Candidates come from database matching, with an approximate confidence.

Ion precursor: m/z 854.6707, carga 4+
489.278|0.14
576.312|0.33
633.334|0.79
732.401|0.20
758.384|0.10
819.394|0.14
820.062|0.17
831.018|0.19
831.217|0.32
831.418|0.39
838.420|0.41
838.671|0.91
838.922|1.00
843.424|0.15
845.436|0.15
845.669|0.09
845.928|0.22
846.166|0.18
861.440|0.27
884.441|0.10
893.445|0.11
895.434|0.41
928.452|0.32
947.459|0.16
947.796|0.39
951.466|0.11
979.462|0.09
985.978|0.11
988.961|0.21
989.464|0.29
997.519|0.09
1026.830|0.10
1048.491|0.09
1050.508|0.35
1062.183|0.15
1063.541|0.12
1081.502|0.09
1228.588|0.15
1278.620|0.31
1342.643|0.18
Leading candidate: unassigned

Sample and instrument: Sample source (organism): Homo sapiens. Purified PLPBP cross-linked with DSSO (1:50 or 1:100), dimer and monomer forms separated, reduced, alkylated and digested; analysed on Orbitrap Fusion with EThcD or MS2-MS3 acquisition. The sample: treatment: DSSO cross-linking. Peptides were generated by digestion with trypsin. Run on Orbitrap Fusion ETD, fragmented with CID.